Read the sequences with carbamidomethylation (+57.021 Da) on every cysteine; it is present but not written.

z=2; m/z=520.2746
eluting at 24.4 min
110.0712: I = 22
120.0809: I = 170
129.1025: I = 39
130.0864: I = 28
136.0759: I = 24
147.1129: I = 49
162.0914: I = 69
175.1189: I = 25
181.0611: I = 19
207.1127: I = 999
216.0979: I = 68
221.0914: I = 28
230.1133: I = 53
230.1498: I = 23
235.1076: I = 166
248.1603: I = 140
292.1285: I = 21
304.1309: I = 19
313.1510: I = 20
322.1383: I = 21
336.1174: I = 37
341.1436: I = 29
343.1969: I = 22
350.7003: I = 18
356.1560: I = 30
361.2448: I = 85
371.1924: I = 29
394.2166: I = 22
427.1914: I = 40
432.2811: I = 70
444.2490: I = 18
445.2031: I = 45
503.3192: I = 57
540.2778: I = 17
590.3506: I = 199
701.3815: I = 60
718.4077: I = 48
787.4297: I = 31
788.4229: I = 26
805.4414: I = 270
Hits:
1) SFSQSAALTK	99%
Theoretical neutral mass: 1038.5346 Da; Precursor error: +0.1 ppm; Explained intensity: 84%; Observed mass: 1038.535 Da
Marked peaks:
207.1127 → a2
805.4414 → y8
590.3506 → y6
120.0809 → immonium F
235.1076 → b2
248.1603 → y2
361.2448 → y3
432.2811 → y4
216.0979 → internal-SQ
701.3815 → y7-NH3
503.3192 → y5
230.1133 → internal-SAA
147.1129 → y1
718.4077 → y7
129.1025 → y1-H2O
787.4297 → y8-H2O
130.0864 → y1-NH3
230.1498 → y2-H2O
394.2166 → y8-H2O²⁺
343.1969 → internal-SAAL
322.1383 → b3
304.1309 → b3-H2O
350.7003 → y7-H2O²⁺

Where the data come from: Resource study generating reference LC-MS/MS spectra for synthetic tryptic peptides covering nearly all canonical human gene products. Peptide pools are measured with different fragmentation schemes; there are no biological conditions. Experimental condition: run type: standard. Tandem mass spectra were obtained by HCD. No biological sample was used; the peptides were synthesised.